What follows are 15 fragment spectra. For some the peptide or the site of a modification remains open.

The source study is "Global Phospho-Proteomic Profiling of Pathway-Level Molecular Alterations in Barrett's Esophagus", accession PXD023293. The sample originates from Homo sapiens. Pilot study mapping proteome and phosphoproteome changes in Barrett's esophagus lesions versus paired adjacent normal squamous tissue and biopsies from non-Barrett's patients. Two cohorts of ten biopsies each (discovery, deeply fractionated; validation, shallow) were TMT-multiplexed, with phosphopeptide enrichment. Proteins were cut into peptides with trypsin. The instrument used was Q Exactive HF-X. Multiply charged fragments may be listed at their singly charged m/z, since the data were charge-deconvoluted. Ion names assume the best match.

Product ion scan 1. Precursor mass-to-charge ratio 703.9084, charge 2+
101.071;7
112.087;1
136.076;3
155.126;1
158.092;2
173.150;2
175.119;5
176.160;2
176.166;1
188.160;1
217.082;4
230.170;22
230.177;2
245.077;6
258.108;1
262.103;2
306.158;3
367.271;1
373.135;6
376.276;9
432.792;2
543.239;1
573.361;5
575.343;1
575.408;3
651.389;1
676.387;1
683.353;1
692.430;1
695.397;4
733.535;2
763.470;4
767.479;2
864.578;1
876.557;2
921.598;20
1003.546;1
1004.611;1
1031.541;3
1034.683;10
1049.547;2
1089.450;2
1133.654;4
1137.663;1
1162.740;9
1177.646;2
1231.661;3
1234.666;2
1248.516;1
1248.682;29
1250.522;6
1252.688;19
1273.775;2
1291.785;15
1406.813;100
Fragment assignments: nothing assigned
ID: not identified
Observed mass: 1405.802 Da

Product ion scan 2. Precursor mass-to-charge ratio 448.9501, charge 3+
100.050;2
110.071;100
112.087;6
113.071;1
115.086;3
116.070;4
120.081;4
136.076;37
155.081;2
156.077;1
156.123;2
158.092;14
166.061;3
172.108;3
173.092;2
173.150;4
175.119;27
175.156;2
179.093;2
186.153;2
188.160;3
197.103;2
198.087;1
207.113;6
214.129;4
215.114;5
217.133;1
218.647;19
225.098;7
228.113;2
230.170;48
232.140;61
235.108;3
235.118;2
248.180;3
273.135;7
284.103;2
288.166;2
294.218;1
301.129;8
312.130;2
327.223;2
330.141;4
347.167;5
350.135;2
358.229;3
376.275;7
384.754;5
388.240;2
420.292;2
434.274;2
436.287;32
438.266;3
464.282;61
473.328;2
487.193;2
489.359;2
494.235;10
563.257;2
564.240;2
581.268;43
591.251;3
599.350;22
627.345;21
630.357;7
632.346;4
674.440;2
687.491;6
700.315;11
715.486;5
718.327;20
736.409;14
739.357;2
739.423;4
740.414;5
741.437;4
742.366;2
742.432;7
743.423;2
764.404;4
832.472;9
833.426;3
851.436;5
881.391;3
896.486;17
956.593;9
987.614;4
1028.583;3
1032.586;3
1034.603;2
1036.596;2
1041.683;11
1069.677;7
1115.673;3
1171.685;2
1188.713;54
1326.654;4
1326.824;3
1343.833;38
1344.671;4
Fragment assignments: 175.119 [y1 +R]; 630.357 [y6]; 987.614 [y7 +K[TMT6plex]]; 358.229 [b1 +[TMT6plex]-Q]; 715.486 [b2 +K[TMT6plex]]; 956.593 [b5 +PSG]; 1069.677 [b6 +L]; 158.092 [y1-NH3]; 687.491 [a2]; 1041.683 [a6]; 112.087 [Imm-R-NH3]; 230.170 [whole tag]
ID: [TMT6plex]-QK[TMT6plex]PSGLTR [likely, 65%]
Observed mass: 1343.828 Da

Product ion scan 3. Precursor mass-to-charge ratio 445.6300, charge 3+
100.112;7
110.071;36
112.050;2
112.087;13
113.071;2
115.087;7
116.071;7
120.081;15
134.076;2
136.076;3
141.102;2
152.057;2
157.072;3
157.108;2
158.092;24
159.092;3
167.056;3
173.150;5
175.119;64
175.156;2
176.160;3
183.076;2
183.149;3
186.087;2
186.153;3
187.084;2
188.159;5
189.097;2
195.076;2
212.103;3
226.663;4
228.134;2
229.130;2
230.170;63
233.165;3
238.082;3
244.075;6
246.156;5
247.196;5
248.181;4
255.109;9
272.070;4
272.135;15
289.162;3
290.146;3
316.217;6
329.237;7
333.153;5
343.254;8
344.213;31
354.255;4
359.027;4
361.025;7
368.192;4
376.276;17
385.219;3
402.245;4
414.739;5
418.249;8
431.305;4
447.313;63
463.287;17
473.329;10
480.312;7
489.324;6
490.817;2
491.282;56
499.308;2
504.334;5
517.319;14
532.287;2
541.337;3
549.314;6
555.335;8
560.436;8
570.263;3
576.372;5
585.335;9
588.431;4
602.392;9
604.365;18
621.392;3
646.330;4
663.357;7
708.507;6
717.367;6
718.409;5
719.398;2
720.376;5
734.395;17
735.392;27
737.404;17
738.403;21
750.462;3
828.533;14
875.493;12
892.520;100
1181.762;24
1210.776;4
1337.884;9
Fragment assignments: nothing assigned
ID: no reliable match
Observed mass: 1333.868 Da

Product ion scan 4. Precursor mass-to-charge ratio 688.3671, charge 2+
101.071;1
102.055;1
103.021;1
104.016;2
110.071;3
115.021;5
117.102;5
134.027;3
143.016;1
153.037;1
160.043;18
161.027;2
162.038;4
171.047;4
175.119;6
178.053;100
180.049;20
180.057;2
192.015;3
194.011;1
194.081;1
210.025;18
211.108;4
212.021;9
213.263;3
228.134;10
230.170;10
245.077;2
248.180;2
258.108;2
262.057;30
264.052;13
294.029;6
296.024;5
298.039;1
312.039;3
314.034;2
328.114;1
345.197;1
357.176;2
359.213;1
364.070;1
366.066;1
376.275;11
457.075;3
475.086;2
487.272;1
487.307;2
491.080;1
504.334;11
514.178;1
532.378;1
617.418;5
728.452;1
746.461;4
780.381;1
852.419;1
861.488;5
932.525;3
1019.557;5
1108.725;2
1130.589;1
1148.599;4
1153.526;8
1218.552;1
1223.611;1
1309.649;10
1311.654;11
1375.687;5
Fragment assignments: nothing assigned
ID: not identified
Observed mass: 1374.720 Da

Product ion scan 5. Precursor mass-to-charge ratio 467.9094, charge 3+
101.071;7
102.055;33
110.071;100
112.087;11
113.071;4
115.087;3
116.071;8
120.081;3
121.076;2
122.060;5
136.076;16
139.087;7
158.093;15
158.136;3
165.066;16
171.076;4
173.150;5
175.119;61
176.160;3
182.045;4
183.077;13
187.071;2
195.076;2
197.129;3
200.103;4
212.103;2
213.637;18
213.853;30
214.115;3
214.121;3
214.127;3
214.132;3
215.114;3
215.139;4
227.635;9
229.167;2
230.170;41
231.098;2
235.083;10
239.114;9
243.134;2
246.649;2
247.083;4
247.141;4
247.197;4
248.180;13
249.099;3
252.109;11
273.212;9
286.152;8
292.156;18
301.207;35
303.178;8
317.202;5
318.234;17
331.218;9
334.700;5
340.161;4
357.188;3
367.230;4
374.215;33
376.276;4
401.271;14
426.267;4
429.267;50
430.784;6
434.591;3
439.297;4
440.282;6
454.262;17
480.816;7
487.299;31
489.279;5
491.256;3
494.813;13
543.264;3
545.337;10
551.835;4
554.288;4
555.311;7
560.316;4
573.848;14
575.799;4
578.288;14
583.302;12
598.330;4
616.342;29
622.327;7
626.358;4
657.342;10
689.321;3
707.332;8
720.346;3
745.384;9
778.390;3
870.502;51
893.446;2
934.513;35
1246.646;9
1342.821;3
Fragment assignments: nothing assigned
ID: none found
Observed mass: 1400.706 Da

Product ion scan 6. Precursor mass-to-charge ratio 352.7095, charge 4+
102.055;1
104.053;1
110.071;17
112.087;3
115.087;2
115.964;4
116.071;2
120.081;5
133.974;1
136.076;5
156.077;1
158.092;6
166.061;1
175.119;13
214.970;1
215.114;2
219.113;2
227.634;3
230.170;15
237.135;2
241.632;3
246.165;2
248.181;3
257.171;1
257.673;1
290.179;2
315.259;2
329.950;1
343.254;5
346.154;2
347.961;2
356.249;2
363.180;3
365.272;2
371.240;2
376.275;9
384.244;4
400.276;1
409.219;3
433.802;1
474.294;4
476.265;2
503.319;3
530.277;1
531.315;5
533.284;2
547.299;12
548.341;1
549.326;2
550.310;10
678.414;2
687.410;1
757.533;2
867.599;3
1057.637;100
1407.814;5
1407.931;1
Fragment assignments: nothing assigned
ID: no peptide assigned
Observed mass: 1406.809 Da

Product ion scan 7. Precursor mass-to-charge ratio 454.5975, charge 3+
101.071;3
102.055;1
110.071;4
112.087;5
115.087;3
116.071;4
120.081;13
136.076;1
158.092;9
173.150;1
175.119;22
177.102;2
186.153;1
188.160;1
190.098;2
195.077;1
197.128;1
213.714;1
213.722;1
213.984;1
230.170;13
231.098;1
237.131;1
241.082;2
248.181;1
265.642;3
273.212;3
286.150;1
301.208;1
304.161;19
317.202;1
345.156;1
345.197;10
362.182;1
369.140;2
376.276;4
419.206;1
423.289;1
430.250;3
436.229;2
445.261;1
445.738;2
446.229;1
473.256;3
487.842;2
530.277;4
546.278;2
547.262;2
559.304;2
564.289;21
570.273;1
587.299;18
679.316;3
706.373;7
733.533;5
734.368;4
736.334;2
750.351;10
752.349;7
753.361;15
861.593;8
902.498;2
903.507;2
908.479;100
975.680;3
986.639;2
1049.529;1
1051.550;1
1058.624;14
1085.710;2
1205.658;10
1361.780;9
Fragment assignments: 175.119 [y1 +R]; 304.161 [y2 +E]; 301.208 [b1 +[TMT6plex]-A]; 430.250 [b2 +E]; 1058.624 [b6]; 158.092 [y1-NH3]; 286.150 [y2-H2O]; 273.212 [a1]; 1361.780 [prec]; 102.055 [Imm-E]; 112.087 [Imm-R-NH3]; 230.170 [whole tag]
ID: [TMT6plex]-AEVGK[TMT6plex]DER [toss-up, 45%]
Observed mass: 1360.771 Da

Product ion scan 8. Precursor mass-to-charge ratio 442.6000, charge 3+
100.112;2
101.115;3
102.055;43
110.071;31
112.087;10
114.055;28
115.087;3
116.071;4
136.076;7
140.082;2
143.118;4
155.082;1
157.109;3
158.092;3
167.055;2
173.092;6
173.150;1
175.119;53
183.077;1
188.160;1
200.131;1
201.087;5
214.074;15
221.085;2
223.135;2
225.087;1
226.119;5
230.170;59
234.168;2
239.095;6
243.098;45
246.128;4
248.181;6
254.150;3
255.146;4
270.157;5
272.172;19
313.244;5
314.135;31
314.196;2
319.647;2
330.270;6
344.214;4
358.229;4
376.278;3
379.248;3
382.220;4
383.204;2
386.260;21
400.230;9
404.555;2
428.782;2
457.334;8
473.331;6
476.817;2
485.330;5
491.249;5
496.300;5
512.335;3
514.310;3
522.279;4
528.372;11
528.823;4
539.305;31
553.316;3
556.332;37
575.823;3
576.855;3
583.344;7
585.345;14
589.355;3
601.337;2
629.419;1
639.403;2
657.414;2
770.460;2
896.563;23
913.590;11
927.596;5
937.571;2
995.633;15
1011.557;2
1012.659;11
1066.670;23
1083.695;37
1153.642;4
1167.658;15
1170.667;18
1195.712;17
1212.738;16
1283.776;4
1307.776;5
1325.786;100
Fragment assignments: 175.119 [y1 +R]; 556.332 [y4 +PQR]; 913.590 [y5 +K[TMT6plex]]; 1012.659 [y6 +V]; 1083.695 [y7 +A]; 1212.738 [y8 +E]; 114.055 [b1 +[Acetyl]-A]; 243.098 [b2 +E]; 314.135 [b3 +A]; 770.460 [b5 +VK[TMT6plex]]; 157.109 [y1-H2O]; 158.092 [y1-NH3]; 314.196 [y2-NH3]; 539.305 [y4-NH3]; 270.157 [y4-NH3++]; 896.563 [y5-NH3]; 995.633 [y6-NH3]; 1066.670 [y7-NH3]; 1195.712 [y8-NH3]; 225.087 [b2-H2O]; 1325.786 [prec]; 173.092 [int EA-CO]; 183.077 [int EA-H2O]; 201.087 [int EA]; 226.119 [int PQ]; 382.220 [int PQR]; 457.334 [int VK[TMT6plex]]; 528.372 [int AVK[TMT6plex]]; 657.414 [int EAVK[TMT6plex]]; 102.055 [Imm-E]; 112.087 [Imm-R-NH3]; 230.170 [whole tag]
ID: [Acetyl]-AEAVK[TMT6plex]PQRR [very likely, 90%]
Observed mass: 1324.778 Da; Residues the ladder does not order: P6-R8

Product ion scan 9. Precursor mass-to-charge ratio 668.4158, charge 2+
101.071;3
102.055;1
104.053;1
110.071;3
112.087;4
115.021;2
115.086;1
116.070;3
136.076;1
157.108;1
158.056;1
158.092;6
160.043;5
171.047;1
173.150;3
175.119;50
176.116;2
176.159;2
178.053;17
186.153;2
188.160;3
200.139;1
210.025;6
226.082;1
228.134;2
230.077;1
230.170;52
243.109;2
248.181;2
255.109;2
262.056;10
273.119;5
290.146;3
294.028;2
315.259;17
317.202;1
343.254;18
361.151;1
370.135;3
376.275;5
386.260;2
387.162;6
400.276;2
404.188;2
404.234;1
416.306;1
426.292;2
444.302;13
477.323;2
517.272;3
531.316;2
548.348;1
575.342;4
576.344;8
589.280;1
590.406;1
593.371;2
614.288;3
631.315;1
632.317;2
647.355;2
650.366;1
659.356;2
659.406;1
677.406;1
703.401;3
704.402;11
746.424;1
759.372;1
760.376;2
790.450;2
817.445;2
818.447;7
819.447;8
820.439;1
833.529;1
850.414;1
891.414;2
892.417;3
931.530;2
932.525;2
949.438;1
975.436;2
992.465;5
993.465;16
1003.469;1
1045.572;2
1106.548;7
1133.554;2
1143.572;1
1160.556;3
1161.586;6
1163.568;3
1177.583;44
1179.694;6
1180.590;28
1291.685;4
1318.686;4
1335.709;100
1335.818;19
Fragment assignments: nothing assigned
ID: no reliable match
Observed mass: 1334.817 Da

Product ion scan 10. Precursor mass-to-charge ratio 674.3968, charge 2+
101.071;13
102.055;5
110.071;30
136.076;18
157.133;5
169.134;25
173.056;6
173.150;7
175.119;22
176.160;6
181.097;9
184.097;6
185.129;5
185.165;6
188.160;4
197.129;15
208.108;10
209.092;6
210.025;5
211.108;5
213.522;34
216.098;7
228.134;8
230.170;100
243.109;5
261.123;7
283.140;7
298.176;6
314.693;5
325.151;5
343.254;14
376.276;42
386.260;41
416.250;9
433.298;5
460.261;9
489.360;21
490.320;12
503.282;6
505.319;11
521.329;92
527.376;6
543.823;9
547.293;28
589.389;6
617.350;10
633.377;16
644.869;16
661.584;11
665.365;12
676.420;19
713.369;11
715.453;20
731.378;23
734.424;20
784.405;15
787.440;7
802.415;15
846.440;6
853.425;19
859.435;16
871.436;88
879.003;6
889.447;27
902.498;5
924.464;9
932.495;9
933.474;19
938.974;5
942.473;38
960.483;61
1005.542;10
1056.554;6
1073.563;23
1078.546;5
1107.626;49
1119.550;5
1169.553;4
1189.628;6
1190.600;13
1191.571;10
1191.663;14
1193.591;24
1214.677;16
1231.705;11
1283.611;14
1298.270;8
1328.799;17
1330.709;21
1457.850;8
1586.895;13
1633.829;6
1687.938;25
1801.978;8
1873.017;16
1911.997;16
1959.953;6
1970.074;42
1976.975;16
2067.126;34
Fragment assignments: nothing assigned
ID: unidentified
Observed mass: 1346.779 Da

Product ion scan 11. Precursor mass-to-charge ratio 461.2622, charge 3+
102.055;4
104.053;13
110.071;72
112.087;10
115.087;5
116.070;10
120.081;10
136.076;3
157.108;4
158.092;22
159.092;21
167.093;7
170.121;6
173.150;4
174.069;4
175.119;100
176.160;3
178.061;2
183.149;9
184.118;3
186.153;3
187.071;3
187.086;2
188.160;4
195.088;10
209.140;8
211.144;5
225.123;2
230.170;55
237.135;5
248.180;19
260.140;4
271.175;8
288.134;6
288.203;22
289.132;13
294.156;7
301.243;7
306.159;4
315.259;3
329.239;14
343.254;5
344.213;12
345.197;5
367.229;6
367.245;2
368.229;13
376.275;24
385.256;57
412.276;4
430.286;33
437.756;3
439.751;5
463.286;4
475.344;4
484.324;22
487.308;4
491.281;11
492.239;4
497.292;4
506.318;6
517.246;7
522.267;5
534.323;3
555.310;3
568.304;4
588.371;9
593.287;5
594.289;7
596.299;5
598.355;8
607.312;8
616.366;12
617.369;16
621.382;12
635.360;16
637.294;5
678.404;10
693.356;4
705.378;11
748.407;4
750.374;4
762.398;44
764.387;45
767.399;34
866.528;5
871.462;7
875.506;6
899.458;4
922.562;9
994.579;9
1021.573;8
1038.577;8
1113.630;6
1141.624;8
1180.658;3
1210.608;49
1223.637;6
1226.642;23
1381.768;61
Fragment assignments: nothing assigned
ID: unidentified
Observed mass: 1380.765 Da

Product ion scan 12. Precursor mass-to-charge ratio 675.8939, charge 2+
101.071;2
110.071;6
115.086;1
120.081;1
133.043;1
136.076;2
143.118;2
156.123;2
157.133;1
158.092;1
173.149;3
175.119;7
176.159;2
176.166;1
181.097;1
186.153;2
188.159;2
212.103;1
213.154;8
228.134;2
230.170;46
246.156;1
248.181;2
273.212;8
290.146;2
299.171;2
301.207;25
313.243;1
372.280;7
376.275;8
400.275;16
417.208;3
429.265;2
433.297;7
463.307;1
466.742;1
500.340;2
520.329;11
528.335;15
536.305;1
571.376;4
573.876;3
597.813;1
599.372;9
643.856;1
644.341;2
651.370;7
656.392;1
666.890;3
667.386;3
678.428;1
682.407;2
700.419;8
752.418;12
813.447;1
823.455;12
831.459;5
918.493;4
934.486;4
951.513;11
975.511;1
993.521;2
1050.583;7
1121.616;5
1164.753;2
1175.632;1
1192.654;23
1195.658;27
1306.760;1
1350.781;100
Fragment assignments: 376.275 [y1 +K[TMT6plex]]; 433.297 [y2 +G]; 520.329 [y3 +S]; 651.370 [y4 +M]; 752.418 [y5 +T]; 823.455 [y6 +A]; 951.513 [y7 +Q]; 1050.583 [y8 +V]; 301.207 [b1 +[TMT6plex]-A]; 400.275 [b2 +V]; 528.335 [b3 +Q]; 599.372 [b4 +A]; 700.419 [b5 +T]; 831.459 [b6 +M]; 918.493 [b7 +S]; 975.511 [b8 +G]; 934.486 [y7-NH3]; 682.407 [b5-H2O]; 813.447 [b6-H2O]; 273.212 [a1]; 372.280 [a2]; 500.340 [a3]; 571.376 [a4]; 666.890 [prec-H2O++]; 667.386 [prec-NH3++]; 1350.781 [prec]; 299.171 [int VQA]; 101.071 [Imm-Q]; 230.170 [whole tag]
ID: [TMT6plex]-AVQATMSGK[TMT6plex] [near certain, 99%]
Observed mass: 1349.773 Da; Residues the ladder does not order: none

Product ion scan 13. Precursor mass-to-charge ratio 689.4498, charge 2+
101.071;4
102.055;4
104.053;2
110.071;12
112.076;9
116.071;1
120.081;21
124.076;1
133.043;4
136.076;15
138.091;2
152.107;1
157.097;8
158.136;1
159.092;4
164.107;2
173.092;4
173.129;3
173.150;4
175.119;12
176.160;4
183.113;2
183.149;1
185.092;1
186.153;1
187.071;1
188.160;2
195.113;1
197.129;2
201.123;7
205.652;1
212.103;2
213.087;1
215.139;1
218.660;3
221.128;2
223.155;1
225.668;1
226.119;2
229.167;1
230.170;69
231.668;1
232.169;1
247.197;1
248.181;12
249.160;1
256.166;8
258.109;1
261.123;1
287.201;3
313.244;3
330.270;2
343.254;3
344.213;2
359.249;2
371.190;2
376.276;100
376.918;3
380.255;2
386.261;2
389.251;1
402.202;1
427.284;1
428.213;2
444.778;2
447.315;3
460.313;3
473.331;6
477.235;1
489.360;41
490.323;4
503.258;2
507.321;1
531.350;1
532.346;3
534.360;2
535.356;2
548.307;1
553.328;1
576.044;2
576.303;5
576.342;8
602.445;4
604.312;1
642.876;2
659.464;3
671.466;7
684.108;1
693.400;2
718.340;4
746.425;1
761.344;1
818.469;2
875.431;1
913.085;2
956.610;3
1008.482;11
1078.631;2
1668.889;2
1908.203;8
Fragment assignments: nothing assigned
ID: unassigned
Observed mass: 1376.885 Da

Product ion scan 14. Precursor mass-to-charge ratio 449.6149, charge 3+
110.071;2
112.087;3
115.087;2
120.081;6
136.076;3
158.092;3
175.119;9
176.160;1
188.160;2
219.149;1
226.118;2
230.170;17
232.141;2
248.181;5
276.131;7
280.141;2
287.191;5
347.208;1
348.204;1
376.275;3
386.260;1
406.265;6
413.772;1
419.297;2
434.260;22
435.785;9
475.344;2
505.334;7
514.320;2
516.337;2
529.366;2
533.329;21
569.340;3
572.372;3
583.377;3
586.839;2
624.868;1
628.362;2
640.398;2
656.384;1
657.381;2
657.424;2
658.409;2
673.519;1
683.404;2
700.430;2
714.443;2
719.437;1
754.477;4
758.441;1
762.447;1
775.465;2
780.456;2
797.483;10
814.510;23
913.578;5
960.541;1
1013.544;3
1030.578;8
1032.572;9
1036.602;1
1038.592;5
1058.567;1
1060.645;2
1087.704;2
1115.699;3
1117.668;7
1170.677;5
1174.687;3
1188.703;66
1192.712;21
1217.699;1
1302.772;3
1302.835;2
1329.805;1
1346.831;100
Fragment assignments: 175.119 [y1 +R]; 232.141 [y2 +G]; 814.510 [y5 +PQK[TMT6plex]]; 913.578 [y6 +V]; 1060.645 [y7 +F]; 287.191 [b1 +[TMT6plex]-G]; 434.260 [b2 +F]; 533.329 [b3 +V]; 758.441 [b5 +PQ]; 1115.699 [b6 +K[TMT6plex]]; 158.092 [y1-NH3]; 572.372 [y3-NH3]; 700.430 [y4-NH3]; 797.483 [y5-NH3]; 406.265 [a2]; 505.334 [a3]; 1087.704 [a6]; 1346.831 [prec]; 583.377 [int PQK[TMT6plex]]; 640.398 [int PQK[TMT6plex]G]; 112.087 [Imm-R-NH3]; 120.081 [Imm-F]; 230.170 [whole tag]
ID: [TMT6plex]-GFVPQK[TMT6plex]GR [very likely, 95%]
Observed mass: 1345.823 Da; Residues the ladder does not order: P4-Q5

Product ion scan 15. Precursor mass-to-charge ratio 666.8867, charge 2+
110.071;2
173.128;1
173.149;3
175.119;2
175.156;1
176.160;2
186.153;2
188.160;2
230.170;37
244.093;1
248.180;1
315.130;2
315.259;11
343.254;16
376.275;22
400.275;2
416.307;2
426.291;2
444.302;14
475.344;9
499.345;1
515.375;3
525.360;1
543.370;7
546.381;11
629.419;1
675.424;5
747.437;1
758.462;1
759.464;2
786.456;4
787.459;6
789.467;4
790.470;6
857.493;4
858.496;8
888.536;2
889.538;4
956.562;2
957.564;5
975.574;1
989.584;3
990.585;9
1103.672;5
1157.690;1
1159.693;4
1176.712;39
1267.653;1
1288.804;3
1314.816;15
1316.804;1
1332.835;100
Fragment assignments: nothing assigned
ID: no reliable match
Observed mass: 1331.759 Da